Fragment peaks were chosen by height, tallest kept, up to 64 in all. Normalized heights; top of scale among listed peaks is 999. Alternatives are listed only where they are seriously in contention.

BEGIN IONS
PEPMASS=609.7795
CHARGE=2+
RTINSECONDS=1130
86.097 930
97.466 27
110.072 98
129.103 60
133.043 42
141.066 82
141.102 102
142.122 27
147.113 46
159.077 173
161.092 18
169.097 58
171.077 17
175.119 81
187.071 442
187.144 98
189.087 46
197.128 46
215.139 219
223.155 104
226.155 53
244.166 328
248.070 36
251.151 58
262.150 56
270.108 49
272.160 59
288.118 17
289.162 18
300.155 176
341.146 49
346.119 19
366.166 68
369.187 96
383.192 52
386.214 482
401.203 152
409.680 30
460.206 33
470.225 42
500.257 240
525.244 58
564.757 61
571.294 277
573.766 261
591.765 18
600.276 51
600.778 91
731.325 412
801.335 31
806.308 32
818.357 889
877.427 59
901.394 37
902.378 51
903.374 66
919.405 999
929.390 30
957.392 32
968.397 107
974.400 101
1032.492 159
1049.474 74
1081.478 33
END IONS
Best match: GEITSC[+57.0215]ANPNR
Probability correct: 99%
Modified residues: carbamidomethylation on C6 | Theoretical neutral mass: 1217.5459 Da | Precursor mass error: -1.2 ppm | Backbone bonds with an ion: 9 of 10 | Measured neutral mass: 1217.544 Da
Annotated peaks: 86.097 (imm(L/I)) | 133.043 (imm(C(cam))) | 159.077 (a_2) | 161.092 (TS-CO internal) | 171.077 (TS-H2O internal) | 175.119 (y_1) | 187.071 (b_2) | 187.144 (IT-CO internal) | 189.087 (TS internal) | 197.128 (IT-H2O internal) | 215.139 (IT internal) | 248.070 (SC[+57.0215] internal) | 272.160 (a_3) | 289.162 (y_2) | 300.155 (b_3) | 346.119 (C[+57.0215]AN internal) | 366.166 (y_6++) | 369.187 (y_3-NH3) | 383.192 (b_4-H2O) | 386.214 (y_3) | 401.203 (b_4) | 409.680 (y_7++) | 460.206 (y_8++) | 470.225 (b_5-H2O) | 500.257 (y_4) | 571.294 (y_5) | 600.778 (precursor-H2O++) | 731.325 (y_6) | 801.335 (y_7-NH3) | 818.357 (y_7) | 901.394 (y_8-H2O) | 902.378 (y_8-NH3) | 919.405 (y_8) | 1032.492 (y_9)

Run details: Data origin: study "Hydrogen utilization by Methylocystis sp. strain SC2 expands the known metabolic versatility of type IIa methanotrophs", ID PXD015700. Derived from Methylocystis hydrogenophila. Sample conditions: strain: SC2; material: cells. For digestion, trypsin was used. The experiment used Q Exactive as its mass spectrometer.